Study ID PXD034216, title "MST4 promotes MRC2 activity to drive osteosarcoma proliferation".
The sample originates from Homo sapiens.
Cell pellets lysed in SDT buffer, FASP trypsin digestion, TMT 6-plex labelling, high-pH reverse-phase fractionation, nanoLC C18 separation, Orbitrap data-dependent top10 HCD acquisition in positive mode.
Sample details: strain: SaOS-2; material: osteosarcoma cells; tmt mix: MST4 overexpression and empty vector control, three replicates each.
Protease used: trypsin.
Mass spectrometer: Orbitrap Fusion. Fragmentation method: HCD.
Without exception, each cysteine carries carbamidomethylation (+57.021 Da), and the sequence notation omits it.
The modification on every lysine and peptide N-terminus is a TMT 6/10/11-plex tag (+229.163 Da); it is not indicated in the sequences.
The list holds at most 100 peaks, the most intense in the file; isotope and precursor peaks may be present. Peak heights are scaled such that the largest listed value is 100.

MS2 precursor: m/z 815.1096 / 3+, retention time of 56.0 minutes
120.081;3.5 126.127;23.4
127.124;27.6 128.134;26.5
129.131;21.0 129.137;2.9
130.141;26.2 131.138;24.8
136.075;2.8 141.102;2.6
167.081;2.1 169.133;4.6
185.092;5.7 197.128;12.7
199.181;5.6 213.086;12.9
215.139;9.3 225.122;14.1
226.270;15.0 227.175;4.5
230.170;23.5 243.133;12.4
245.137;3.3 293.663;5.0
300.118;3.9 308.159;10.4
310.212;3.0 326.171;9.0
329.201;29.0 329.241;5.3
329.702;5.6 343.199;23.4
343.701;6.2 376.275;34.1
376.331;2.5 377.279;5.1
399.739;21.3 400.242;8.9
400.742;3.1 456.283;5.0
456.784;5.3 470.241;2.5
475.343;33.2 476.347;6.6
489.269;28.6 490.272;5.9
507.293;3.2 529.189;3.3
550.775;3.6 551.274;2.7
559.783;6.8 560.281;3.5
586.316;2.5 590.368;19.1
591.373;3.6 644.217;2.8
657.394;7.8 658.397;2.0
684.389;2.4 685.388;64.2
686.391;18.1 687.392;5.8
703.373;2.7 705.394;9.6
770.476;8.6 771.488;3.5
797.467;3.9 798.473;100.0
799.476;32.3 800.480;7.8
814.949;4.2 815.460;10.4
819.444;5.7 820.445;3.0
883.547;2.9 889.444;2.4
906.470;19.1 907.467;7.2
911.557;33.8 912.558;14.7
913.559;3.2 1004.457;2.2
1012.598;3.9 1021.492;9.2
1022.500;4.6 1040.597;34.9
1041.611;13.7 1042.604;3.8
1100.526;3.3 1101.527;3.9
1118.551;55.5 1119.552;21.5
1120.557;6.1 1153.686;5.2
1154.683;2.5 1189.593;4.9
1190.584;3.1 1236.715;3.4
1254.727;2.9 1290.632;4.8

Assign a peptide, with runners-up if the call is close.
VCPVLIELTAPDSNDDVK
Confidence: high, 99%

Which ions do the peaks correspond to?
y1 +K 376.275, y2 +V 475.343, y3 +D 590.368, y4 +D 705.394, y5 +N 819.444, y6 +S 906.470, y7 +D 1021.492, y8 +P 1118.551, y8^2 559.783, y9 +A 1189.593, y10 +T 1290.632, b1 +V 329.241, b2 +C 489.269, b3 +P 586.316, b4 +V 685.388, b5 +L 798.473, b6 +I 911.557, b7 +E 1040.597, b8 +L 1153.686, b9 +T 1254.727, y6-NH3 889.444, y8-H2O 1100.526, y8-NH3 1101.527, y8-H2O^2 550.775, b9-H2O 1236.715, a4 657.394, a5 770.476, a7 1012.598, int(PV-CO) 169.133, int(PD-CO) 185.092, int(PV) 197.128, int(LI-CO) 199.181, int(PD) 213.086, int(LT) 215.139, int(IE-H2O) 225.122, int(LI) 227.175, int(IE) 243.133, int(PDS) 300.118, int(PVL) 310.212, int(CPVL) 470.241, int(PDSND) 529.189, int(PDSNDD) 644.217, tag ion 230.170, reporter 126.127, reporter 127.124, reporter 128.134, reporter 129.131, reporter 129.137, reporter 130.141, reporter 131.138, y1+i 377.279, y2+i 476.347, b2+i 490.272, y8-H2O^2+i 551.274, y8^2+i 560.281, y3+i 591.373, a4+i 658.397, b4+i 686.391, b4+2i 687.392, b5+i 799.476, b5+2i 800.480, y5+i 820.445, y6+i 907.467, b6+i 912.558, b6+2i 913.559, y7+i 1022.500, y8+i 1119.552, y8+2i 1120.557, b8+i 1154.683

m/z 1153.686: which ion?
m/z 1153.686, ion b8, the first 8 residues (VCPVLIEL), charge 1+.

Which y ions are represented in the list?
y1, y2, y3, y4, y5, y6, y7, y8, y9 and y10.